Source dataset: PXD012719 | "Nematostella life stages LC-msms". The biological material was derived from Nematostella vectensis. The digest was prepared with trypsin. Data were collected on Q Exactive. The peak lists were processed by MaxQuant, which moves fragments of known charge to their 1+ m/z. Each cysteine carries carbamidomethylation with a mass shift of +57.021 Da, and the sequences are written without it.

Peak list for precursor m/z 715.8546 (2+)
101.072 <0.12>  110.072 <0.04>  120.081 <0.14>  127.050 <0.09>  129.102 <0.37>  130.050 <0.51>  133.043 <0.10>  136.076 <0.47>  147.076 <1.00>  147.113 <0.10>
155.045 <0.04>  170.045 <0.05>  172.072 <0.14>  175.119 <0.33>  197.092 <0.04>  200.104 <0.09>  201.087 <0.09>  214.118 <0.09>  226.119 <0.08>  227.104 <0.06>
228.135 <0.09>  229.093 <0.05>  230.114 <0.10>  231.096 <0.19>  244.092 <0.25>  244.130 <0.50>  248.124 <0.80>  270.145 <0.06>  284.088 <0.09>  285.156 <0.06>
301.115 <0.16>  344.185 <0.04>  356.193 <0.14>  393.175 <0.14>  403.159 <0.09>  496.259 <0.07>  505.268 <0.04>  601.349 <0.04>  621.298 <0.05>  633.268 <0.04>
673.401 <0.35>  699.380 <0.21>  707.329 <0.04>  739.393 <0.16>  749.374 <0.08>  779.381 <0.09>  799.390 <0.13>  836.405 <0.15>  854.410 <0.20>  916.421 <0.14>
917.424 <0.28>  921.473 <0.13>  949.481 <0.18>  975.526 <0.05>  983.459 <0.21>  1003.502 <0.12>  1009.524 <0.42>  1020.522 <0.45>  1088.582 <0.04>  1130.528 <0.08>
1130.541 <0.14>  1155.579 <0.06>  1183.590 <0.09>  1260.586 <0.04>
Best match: VNNNSHLGLAYTQ (0.99)
Elemental formula: C61H95N19O21
Monoisotopic mass: 1429.6950 Da
Mass error: -0.2 ppm
Explained intensity: 43%
Source protein: Voltage-dependent anion-selective channel protein 2 (NEMVEDRAFT_v1g194326, A7SWS9)
Observed mass: 1429.695 Da
Fragment ions: 101.072 = imm(Q); 110.072 = imm(H); 130.050 = y1-NH3; 136.076 = imm(Y); 147.076 = y1; 197.092 = b2-NH3; 214.118 = b2; 229.093 = int(NN); 230.114 = y2-H2O; 231.096 = y2-NH3; 248.124 = y2; 393.175 = y3-H2O; 779.381 = b7; 836.405 = b8; 949.481 = b9; 1003.502 = b10-NH3; 1020.522 = b10; 1183.590 = b11